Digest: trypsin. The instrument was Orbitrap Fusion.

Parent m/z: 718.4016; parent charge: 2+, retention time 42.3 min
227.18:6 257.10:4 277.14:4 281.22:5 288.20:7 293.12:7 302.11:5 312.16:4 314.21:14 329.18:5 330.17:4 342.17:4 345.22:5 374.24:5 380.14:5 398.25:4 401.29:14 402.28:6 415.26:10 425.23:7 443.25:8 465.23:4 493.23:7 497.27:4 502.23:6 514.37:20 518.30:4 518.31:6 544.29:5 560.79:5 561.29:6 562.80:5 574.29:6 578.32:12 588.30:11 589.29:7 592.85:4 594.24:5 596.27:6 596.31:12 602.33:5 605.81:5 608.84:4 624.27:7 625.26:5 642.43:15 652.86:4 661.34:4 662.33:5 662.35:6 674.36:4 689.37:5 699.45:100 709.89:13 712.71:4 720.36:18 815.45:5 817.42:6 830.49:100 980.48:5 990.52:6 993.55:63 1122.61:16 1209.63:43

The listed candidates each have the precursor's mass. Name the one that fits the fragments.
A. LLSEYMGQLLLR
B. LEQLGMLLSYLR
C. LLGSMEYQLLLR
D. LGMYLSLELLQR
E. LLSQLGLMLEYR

A fits best.

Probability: 99%
What each peak is: b2+ at 227.18; y2+ at 288.20; b3+ at 314.21; SEY internal at 380.14; y3+ at 401.29; b4-H2O+ at 425.23; b4+ at 443.25; LSEY internal at 493.23; y8++ at 497.27; y4+ at 514.37; b5-H2O+ at 588.30; y10-H2O++ at 596.31; y5+ at 642.43; y11-H2O++ at 652.86; y6+ at 699.45; precursor-NH3++ at 709.89; y7+ at 830.49; y8+ at 993.55; y9+ at 1122.61; y10+ at 1209.63